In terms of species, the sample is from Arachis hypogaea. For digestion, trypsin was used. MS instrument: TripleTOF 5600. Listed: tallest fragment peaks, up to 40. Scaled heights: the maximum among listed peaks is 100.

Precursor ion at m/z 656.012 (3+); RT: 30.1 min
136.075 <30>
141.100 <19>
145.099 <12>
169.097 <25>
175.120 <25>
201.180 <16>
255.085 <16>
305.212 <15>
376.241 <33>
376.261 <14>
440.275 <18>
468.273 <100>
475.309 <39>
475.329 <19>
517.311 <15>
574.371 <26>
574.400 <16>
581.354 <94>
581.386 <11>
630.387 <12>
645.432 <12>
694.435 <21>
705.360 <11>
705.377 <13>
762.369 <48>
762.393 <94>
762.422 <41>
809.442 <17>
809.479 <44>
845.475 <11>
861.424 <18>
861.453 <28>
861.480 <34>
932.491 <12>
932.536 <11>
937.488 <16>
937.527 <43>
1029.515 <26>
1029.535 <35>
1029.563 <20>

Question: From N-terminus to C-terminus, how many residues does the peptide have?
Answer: Its length is 16 residues.

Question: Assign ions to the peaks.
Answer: 175.120 (y1 +R); 705.377 (y7); 762.393 (y8 +G); 861.453 (y9 +V); 932.491 (y10 +A); 1029.563 (y11 +P); 468.273 (b1 +[+304.2054]-Y); 581.354 (b2 +I); 694.435 (b3 +L); 809.479 (b4 +D); 937.527 (b5 +Q); 440.275 (a1); 141.100 (internal PA-CO); 169.097 (internal PA); 136.075 (Y immonium); 305.212 (whole tag)

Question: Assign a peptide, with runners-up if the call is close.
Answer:
1) [+304.2054]-YILDQPAVGGSMVGVR (firm, 99%)